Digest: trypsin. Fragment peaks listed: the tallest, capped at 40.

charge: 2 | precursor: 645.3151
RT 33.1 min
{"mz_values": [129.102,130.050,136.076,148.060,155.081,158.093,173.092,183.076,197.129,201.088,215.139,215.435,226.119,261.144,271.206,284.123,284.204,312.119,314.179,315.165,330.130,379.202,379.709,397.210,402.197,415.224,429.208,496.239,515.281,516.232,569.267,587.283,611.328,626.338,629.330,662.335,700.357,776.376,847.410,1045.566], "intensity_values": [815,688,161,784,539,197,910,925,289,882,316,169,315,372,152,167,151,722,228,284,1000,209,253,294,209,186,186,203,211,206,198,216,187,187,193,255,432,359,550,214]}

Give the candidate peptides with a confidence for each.
EAEIANKDGTIE
Posterior probability: 99%

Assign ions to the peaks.
b3 at 330.130; b2-H2O at 183.076; a2 at 173.092; b2 at 201.088; y1 at 148.060; b3-H2O at 312.119; y1-H2O at 130.050; y8 at 847.410; y2 at 261.144; y7 at 776.376; int. TI at 215.139; int. TI-H2O at 197.129; y6 at 662.335; int. KDGT at 402.197; y5-H2O at 516.232; b5-H2O at 496.239; int. ANKD at 429.208

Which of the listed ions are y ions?
y1, y2, y6, y7 and y8.

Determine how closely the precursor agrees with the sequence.
theoretical_mz=645.3146; error=+0.8 ppm.

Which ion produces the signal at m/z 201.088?
Peak m/z 201.088 -> b2: the first 2 residues (EA), charge 1+.